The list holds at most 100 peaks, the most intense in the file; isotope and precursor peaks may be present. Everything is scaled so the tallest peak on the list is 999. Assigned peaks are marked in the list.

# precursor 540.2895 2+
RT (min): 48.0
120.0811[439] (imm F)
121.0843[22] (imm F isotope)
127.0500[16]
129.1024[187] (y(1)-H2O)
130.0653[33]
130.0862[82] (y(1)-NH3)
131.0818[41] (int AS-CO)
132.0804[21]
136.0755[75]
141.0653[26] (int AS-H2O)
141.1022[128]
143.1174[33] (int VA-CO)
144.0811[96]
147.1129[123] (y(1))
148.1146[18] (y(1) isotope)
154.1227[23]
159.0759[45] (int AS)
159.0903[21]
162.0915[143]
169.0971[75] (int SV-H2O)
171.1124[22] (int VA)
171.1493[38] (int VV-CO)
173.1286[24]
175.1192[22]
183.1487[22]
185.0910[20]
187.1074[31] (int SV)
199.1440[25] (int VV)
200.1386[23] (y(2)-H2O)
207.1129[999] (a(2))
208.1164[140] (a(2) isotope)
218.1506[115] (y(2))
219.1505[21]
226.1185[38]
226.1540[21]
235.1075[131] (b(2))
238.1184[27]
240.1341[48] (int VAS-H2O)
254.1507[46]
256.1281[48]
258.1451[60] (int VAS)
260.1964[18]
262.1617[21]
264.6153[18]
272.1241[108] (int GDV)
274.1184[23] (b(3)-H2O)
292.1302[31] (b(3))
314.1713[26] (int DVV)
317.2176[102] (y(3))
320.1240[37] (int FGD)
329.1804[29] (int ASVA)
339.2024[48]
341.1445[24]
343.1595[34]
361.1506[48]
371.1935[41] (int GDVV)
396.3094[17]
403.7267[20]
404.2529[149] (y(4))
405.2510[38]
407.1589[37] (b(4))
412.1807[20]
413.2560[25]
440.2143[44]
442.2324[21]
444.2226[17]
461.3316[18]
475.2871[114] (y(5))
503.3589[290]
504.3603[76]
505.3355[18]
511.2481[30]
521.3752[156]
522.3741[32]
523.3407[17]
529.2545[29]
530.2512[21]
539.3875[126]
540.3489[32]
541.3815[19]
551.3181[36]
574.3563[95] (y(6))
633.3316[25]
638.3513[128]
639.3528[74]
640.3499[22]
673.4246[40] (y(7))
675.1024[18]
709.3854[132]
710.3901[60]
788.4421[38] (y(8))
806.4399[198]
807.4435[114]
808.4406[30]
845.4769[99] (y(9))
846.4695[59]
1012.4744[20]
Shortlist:
1. SFGDVVASVAK (very high)
Monoisotopic mass: 1078.5659 Da
Error: -1.3 ppm
Bond coverage: 9 of 10
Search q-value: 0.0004
Order taken from the database: S1-F2

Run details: Trypsin shaving of the conidial surface of four Aspergillus species (A. fumigatus, A. fischeri, A. oerlinghausenensis, A. lentulus) in resting and swollen (4 h germinated) conidia. The aim is to find surface proteins unique to A. fumigatus. Three biological replicates per species. Experimental condition: material: conidial surface peptides (trypsin shaving); medium: potato dextrose agar. Digestion was done with trypsin. Spectrometer: Q Exactive HF.